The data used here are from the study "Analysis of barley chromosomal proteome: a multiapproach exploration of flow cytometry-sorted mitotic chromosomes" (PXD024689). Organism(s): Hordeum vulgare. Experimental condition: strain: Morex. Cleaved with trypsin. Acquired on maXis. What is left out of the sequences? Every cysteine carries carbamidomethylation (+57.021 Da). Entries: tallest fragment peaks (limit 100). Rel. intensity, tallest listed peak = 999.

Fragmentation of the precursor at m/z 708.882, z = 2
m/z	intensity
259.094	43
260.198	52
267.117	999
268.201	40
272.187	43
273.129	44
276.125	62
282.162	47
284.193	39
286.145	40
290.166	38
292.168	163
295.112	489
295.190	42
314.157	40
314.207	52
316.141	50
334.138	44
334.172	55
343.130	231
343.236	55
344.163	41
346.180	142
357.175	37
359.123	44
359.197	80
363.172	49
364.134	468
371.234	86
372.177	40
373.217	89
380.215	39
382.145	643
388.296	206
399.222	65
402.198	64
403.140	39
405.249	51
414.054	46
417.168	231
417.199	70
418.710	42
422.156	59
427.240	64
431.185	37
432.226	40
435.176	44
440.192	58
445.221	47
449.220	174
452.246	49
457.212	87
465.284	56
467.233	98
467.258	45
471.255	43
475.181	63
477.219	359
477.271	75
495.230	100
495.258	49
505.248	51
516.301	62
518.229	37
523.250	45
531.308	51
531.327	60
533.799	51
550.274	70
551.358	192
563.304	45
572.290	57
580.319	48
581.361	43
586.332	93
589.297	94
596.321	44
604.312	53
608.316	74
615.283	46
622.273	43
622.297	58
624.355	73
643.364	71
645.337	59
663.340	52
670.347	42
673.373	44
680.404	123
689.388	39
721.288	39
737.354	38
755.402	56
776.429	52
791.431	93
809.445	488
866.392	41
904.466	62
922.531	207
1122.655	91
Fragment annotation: 259.094 EE internal | 260.198 y_2 | 267.117 a_2 | 292.168 YK internal | 295.112 b_2 | 314.207 SLI internal | 364.134 b_3-H2O | 372.177 IEE internal | 382.145 b_3 | 388.296 y_3 | 405.249 YKL internal | 422.156 EEY internal | 467.233 a_4 | 477.219 b_4-H2O | 477.271 YSLI internal | 495.230 b_4 | 551.358 y_4 | 580.319 a_5 | 608.316 b_5 | 643.364 y_10++ | 680.404 y_5 | 737.354 b_6 | 791.431 y_6-H2O | 809.445 y_6 | 866.392 b_7 | 922.531 y_7 | 1122.655 y_9
Ranking:
  MYSLIEEYKLK 99%
Modifications: none | Monoisotopic mass: 1415.7370 Da | Intensity explained: 55% | Cleavages seen: 9 of 10 | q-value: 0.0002 | Protein match: Sucrose synthase 1 (SS1, P31922) | Protein positions: 623-633 | Observed mass: 1415.749 Da